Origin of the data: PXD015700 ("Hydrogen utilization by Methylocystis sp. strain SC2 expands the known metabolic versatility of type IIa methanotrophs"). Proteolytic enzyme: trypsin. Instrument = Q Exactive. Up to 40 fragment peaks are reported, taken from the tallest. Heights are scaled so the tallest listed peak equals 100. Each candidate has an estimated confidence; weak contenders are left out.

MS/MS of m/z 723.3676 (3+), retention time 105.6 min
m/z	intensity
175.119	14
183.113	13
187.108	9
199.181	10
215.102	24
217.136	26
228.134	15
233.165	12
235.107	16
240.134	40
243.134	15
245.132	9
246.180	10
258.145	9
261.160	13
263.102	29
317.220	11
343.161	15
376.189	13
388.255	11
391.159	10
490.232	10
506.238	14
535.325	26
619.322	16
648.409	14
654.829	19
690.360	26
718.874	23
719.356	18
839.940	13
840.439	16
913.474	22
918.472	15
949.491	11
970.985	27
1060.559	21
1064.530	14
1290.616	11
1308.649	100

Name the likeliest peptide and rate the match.
GAVDFLEKPFDDDALFAAVK
How sure: 99%

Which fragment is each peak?
mz,ion
246.180,y2
317.220,y3
388.255,y4
535.325,y5
648.409,y6
949.491,y9
1064.530,y10
1308.649,y12
654.829,y12^2+
718.874,y13^2+
839.940,y15^2+
913.474,y16^2+
970.985,y17^2+
228.134,b3
343.161,b4
490.232,b5
187.108,VD-CO internal
215.102,VD internal
233.165,FL-CO internal
235.107,DF-CO internal
240.134,EK-H2O internal
243.134,LE internal
258.145,EK internal
261.160,FL internal
263.102,DF internal
376.189,DFL internal
840.439,y15^2+ isotope

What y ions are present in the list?
y2, y3, y4, y5, y6, y9, y10, y12, y13, y15, y16 and y17.

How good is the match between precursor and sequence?
The computed m/z is 723.3685; the error is therefore -1.3 ppm.